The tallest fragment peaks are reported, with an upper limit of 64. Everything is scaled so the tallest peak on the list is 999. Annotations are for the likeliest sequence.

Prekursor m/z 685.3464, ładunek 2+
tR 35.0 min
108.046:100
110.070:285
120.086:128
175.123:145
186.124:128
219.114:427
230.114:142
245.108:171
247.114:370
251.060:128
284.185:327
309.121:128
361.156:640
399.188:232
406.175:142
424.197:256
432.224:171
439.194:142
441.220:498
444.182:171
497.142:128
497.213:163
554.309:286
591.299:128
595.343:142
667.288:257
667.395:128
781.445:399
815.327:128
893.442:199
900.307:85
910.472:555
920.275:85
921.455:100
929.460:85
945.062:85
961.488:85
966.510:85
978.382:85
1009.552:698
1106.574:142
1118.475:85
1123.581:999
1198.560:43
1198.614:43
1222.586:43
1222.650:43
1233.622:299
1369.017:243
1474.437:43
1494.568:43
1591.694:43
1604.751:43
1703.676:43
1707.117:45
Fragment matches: 175.123 y1 +R, 441.220 y3 +HE, 554.309 y4 +I, 667.395 y5 +L, 781.445 y6 +N, 910.472 y7 +E, 1009.552 y8 +V, 1123.581 y9 +N, 1222.650 y10 +V, 247.114 b2 +M[Oxidation]V, 361.156 b3 +N, 929.460 b8, 424.197 y3-NH3, 893.442 y7-NH3, 1106.574 y9-NH3, 219.114 a2, 110.070 H immonium
Best candidate: M[Oxidation]VNVENLIHER
How sure: very high
Elemental formula: C57H96N18O19S; Theoretical neutral mass: 1368.6820 Da; Intensity explained: 57%; Bonds covered: 9 of 10; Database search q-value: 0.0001; Measured neutral mass: 1368.678 Da; Residues whose order the peaks leave open: H9-E10

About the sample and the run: Sample details: organism: Physcomitrella patens. Digestion enzyme: trypsin. Instrument: TripleTOF 5600.